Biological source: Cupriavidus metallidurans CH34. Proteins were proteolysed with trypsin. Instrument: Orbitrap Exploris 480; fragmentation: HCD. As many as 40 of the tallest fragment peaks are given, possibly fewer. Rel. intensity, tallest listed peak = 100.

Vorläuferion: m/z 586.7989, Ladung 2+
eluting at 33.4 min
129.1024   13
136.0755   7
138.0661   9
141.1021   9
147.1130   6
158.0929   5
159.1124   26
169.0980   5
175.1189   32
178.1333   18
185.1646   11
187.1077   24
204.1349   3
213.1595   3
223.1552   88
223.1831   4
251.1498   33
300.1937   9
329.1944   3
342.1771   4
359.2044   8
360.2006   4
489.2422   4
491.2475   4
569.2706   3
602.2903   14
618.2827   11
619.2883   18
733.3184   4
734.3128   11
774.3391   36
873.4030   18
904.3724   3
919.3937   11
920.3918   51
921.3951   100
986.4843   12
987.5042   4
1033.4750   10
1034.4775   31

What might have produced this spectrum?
{"SVLVGDNEPSR": "firm"}

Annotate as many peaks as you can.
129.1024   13 ?
136.0755   7 ?
138.0661   9 ?
141.1021   9 ?
147.1130   6 ?
158.0929   5 y1-17
159.1124   26 a2
169.0980   5 b2-18
175.1189   32 y1
178.1333   18 ?
185.1646   11 ?
187.1077   24 b2
204.1349   3 ?
213.1595   3 ?
223.1552   88 ?
223.1831   4 ?
251.1498   33 ?
300.1937   9 b3
329.1944   3 ?
342.1771   4 y3-17
359.2044   8 y3
360.2006   4 ?
489.2422   4 ?
491.2475   4 ?
569.2706   3 ?
602.2903   14 y5
618.2827   11 ?
619.2883   18 ?
733.3184   4 ?
734.3128   11 ?
774.3391   36 y7
873.4030   18 y8
904.3724   3 ?
919.3937   11 ?
920.3918   51 ?
921.3951   100 ?
986.4843   12 y9
987.5042   4 ?
1033.4750   10 ?
1034.4775   31 ?
Another precursor seems to contribute: HIWDEENAR (2+), giving b2 251.1498, y3 360.2006, y4 489.2422, y5 618.2827, y7 919.3937